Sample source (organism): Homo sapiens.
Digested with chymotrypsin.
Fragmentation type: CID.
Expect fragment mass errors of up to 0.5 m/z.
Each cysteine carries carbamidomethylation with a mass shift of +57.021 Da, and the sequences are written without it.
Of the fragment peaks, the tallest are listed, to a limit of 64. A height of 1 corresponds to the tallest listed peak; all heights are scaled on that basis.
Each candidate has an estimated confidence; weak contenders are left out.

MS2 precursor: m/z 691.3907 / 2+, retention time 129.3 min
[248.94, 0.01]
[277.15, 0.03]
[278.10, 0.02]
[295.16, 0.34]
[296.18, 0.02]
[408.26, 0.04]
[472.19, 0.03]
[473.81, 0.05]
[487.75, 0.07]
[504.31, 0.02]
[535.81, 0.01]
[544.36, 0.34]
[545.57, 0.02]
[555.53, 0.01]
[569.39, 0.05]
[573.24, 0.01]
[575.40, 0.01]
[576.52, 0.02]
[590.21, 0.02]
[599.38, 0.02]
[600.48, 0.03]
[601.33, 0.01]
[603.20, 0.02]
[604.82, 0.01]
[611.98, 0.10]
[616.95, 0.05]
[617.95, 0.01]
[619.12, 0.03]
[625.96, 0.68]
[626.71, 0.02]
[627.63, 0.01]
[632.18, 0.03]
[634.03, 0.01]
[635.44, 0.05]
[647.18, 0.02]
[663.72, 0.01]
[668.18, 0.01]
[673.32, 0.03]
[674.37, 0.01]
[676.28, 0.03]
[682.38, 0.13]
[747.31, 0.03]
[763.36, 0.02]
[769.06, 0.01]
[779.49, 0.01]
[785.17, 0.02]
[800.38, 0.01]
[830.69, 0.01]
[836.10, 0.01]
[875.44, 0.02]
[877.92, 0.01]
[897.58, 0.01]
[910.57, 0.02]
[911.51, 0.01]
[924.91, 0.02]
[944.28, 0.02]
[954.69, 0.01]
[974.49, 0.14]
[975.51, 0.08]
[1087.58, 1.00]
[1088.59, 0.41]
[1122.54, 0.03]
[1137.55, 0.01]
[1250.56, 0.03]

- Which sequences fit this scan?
  AITDAFQKVIYL
Match confidence: 99%

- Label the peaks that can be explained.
  277.15 (y2-H2O); 295.16 (y2); 408.26 (y3); 472.19 (b5); 487.75 (b9^2+); 544.36 (b10^2+); 625.96 (b11^2+); 635.44 (y5); 682.38 (parent-H2O^2+); 747.31 (b7); 875.44 (b8); 910.57 (y7); 911.51 (y7 isotope); 974.49 (b9); 975.51 (b9 isotope); 1087.58 (b10); 1088.59 (b10 isotope); 1250.56 (b11)

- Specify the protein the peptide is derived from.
  Collagen alpha-1(XV) chain (COL15A1, P39059), residues 109 to 120.

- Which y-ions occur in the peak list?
  y2, y3, y5 and y7.